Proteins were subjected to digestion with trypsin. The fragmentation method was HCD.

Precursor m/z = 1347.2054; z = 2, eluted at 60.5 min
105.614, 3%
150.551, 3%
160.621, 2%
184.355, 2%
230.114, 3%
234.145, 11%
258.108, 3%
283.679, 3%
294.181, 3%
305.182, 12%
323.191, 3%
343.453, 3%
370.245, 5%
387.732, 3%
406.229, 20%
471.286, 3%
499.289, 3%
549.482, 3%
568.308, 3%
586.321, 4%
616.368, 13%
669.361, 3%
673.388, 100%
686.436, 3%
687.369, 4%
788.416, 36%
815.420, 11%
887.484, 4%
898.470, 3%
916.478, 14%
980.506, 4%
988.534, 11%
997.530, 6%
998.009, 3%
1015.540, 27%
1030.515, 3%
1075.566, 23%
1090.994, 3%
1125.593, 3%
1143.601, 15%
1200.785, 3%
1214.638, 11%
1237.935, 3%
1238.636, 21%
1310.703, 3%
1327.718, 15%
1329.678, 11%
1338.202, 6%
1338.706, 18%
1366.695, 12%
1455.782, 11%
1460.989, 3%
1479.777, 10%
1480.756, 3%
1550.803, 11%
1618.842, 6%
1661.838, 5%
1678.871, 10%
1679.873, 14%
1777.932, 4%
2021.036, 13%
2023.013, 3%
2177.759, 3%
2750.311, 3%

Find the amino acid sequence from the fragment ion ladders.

From precursor m/z 1347.2054 and charge 2+, the neutral mass comes to 2692.396 Da.

From the C-terminus, the y series, with water plus one proton (19.018) as its origin:
y2 234.145: +215.127 = a mass that would fit K + S
y3 305.182: +71.037 = A
y4 406.229: +101.047 = T
y6 616.368: +210.139 = a mass that would fit L/I + P
y7 673.388: +57.020 = G
y8 788.416: +115.028 = D
y9 887.484: +99.068 = V
y10 988.534: +101.050 = T
y11 1075.566: +87.032 = S
y12 1238.636: +163.070 = Y
y13 1366.695: +128.059 = Q
y14 1479.777: +113.082 = L/I
y15 1550.803: +71.026 = A
y16 1678.871: +128.068 = Q
y17 1777.932: +99.061 = V
From the last y ion to the intact peptide (MH+): 915.47 = an open gap

b ions: N-terminus first, starting mass one proton (1.007):
b? 370.245: +369.238 = an open gap
b? 499.289: +129.044 = E
b? 586.321: +87.032 = S
b? 687.369: +101.048 = T
b? 815.420: +128.051 = Q
b? 916.478: +101.058 = T
b? 1015.540: +99.062 = V
b? 1143.601: +128.061 = Q
b? 1214.638: +71.037 = A
b? 1327.718: +113.080 = L/I
b? 1455.782: +128.064 = Q
b? 1618.842: +163.060 = Y
b? 2021.036: +402.194 = an open gap

These singly charged ions give only part of the sequence: <369.238>ESTQTVQALQYSTVDG<210.139>TA<215.127>. Any L could be I.

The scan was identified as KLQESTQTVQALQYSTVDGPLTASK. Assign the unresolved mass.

KLQ weighs 369.238, for the gap of 369.238.
PL weighs 210.137, for the gap of 210.139.
SK weighs 215.127, for the gap of 215.127.
Whole peptide: calculated 2692.392 Da, measured 2692.396.

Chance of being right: 0.99
Fragment assignments: y7 = 673.388, y8 = 788.416, b9 = 1015.540, y11 = 1075.566, y12 = 1238.636, y4 = 406.229, precursor-NH3 2+ = 1338.706, b10 = 1143.601, b12 = 1327.718, b8 = 916.478, y16 13C = 1679.873, b18 = 2021.036, y6 = 616.368, y3 = 305.182, y13 = 1366.695, y15 = 1550.803, y2 = 234.145, b11 = 1214.638, b7 = 815.420, b13 = 1455.782, y10 = 988.534, y16 = 1678.871, y14 = 1479.777, precursor-H2O 2+ = 1338.202, b14 = 1618.842, b9-H2O = 997.530, y16-NH3 = 1661.838, b3 = 370.245, y17 = 1777.932, b6 = 687.369, y9 = 887.484, b5 = 586.321, internal-TQ = 230.114, b8-H2O = 898.470, b4 = 499.289, internal-QE = 258.108, b19-H2O 2+ = 1030.515, b6-H2O = 669.361, b12-NH3 = 1310.703, b10-H2O = 1125.593, b5-H2O = 568.308